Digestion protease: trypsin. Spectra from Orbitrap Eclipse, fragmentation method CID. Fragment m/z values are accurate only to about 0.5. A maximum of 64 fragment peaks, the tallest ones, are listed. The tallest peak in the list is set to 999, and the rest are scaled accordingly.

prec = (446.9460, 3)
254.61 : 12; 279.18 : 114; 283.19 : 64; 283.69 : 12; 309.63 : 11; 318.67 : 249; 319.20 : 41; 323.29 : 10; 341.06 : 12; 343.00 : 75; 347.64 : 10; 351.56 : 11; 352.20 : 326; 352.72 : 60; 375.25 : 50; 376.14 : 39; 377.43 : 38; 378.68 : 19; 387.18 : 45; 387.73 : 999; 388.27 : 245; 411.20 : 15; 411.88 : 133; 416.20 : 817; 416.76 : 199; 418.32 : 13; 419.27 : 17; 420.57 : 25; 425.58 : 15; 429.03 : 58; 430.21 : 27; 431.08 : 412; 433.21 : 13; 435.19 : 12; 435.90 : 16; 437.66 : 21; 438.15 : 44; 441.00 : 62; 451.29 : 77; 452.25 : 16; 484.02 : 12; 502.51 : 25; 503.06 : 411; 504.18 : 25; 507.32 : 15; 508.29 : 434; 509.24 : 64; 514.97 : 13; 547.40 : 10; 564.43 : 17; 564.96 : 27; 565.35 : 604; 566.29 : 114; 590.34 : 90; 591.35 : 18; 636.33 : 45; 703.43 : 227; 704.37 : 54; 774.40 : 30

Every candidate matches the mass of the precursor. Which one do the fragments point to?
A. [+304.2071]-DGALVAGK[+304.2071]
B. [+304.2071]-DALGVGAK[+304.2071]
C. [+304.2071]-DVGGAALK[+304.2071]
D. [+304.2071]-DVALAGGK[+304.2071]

Answer: D
A count of matched b and y ions gives 4 for A, 2 for B, 7 for C and 13 for D.

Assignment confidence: near certain
Peaks accounted for: y3^2+ 283.19; y4^2+ 318.67; b4^2+ 352.20; y5^2+ 375.25; b5^2+ 387.73; b6^2+ 416.20; y1 451.29; y1 M+1 452.25; y2 508.29; y2 M+1 509.24; y3 565.35; y3 M+1 566.29; b3 590.34; b3 M+1 591.35; y4 636.33; b4 703.43; b4 M+1 704.37; b5 774.40